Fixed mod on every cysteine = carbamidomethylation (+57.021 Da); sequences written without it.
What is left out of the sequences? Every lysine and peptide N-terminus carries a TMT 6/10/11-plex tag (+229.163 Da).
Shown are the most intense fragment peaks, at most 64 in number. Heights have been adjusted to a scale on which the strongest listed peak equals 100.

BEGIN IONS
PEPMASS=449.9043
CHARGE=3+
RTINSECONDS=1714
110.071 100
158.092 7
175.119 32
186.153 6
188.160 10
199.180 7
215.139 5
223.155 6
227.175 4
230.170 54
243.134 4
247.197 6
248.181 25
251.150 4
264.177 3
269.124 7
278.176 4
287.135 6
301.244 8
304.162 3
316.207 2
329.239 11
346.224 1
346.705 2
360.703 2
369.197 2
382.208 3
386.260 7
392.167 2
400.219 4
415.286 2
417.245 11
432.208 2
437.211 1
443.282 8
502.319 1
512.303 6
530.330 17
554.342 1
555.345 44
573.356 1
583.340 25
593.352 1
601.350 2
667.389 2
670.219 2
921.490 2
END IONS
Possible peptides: {"VGGS[Phospho]AHLLER": "99%"}
Chemical formula: C52[13C]4H96N16[15N]O19P
Calculated mass: 1346.6911 Da
Error: +0.0 ppm
Explained intensity: 73%
Organism: Homo sapiens
Neutral mass: 1346.691 Da
Order not fixed by the main ion series: S4-A5
Marked peaks:
y1: 175.119
y2: 304.162
y3: 417.245
y4: 530.330
y5: 667.389
b1: 329.239
b2: 386.260
b3: 443.282
y1-NH3: 158.092
y2-NH3: 287.135
y3-NH3: 400.219
y9-H3PO4: 921.490
b4-H3PO4: 512.303
b5-H3PO4: 583.340
b6-H3PO4²⁺: 360.703
a1: 301.244
a3: 415.286
int LL-CO: 199.180
int LE-CO: 215.139
int HL-CO: 223.155
int LL: 227.175
int LE: 243.134
int HL: 251.150
imm(H): 110.071
tag ion: 230.170

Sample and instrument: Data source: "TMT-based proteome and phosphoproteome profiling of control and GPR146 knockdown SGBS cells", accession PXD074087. The biological source of the sample is Homo sapiens. Sample conditions: strain: SGBS; material: preadipocyte cells; extract: TiO2-enriched phosphopeptides; multiplexed conditions: control and GPR146 knockdown, 3 replicates each. Protease used: trypsin. Fragmentation by HCD; spectra measured on Orbitrap Fusion Lumos.